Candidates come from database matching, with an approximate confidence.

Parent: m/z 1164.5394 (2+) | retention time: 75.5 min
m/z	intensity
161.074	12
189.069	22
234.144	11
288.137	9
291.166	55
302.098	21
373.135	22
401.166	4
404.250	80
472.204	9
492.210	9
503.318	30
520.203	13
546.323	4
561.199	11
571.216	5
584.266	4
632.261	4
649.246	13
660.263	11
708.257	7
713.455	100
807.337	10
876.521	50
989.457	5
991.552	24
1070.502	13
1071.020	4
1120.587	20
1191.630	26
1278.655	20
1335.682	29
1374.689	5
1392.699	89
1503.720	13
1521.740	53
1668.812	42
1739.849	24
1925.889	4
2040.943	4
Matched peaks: 234.14 [y2 +SK], 291.17 [y3 +G], 404.25 [y4 +L], 503.32 [y5 +V], 713.46 [y7 +PL], 876.52 [y8 +Y], 991.55 [y9 +D], 1120.59 [y10 +E], 1191.63 [y11 +A], 1278.66 [y12 +S], 1335.68 [y13 +G], 1392.70 [y14 +G], 1521.74 [y15 +E], 1668.81 [y16 +F], 1739.85 [y17 +A], 1925.89 [y19 +GE], 2040.94 [y20 +D], 1070.50 [y21++ +V], 189.07 [b2 +GM], 288.14 [b3 +V], 660.26 [b7], 807.34 [b8 +F], 1374.69 [y14-H2O], 1503.72 [y15-H2O], 571.22 [b6-H2O], 161.07 [a2], 302.10 [int. DGE], 373.14 [int. DGEA], 401.17 [int. VDGE]
Candidate sequences:
- GMVDGEAFEGGSAEDYPLVLGSK | almost certain, 99%
Modified residues: none; Formula: C101H154N24O37S; Calculated mass: 2327.0627 Da; Error: +0.6 ppm; Share of listed intensity explained: 91%; Bond coverage: 18 of 22; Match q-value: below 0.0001; Source protein: Trigger factor (tig, A1B0F4); Taxon: Paracoccus denitrificans; Observed mass: 2327.064 Da

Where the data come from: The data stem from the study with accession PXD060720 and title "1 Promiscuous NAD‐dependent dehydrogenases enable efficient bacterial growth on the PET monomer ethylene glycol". Source species: Paracoccus denitrificans SD1. Sample conditions: material: cells. The proteins had been digested by trypsin. The fragmentation method was HCD, and the measurements were made on Orbitrap Exploris 480.